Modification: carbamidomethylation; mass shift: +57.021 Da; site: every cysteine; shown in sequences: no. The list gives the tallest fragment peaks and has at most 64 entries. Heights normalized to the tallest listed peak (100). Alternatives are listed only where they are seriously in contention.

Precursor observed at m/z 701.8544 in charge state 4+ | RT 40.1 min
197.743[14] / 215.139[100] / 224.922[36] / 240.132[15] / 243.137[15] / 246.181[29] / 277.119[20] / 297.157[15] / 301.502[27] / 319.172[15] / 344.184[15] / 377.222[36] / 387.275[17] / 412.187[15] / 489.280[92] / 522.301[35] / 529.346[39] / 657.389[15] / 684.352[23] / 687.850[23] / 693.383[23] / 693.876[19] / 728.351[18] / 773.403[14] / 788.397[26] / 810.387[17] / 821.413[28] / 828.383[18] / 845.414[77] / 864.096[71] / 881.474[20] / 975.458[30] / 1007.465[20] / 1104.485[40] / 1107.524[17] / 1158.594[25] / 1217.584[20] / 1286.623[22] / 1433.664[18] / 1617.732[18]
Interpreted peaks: 215.14: b2, 246.18: y2, 297.16: internal-PQA, 344.18: b3, 377.22: y3, 788.40: y7, 845.41: y8, 864.10: y23^3+, 1158.59: y11, 1286.62: y23-H2O^2+
Best match: TLEEGQRVEFEISQGQKGPQADMVK - highly likely
Mods: none; Chemical formula: C119H194N34O42S; Precursor mass error: +2.6 ppm; Cleavages seen: 7 of 24; Protein: Cold-shock protein (OGH68_16420, A0ABY6I7D8); Protein positions: 40-64; Observed mass: 2803.388 Da

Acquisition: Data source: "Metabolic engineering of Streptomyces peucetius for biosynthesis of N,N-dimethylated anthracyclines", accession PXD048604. This one is from Streptomyces peucetius subsp. caesius. Enzymatic digestion was performed using trypsin. Mass spectrometer: Q Exactive HF. Fragmentation method: HCD.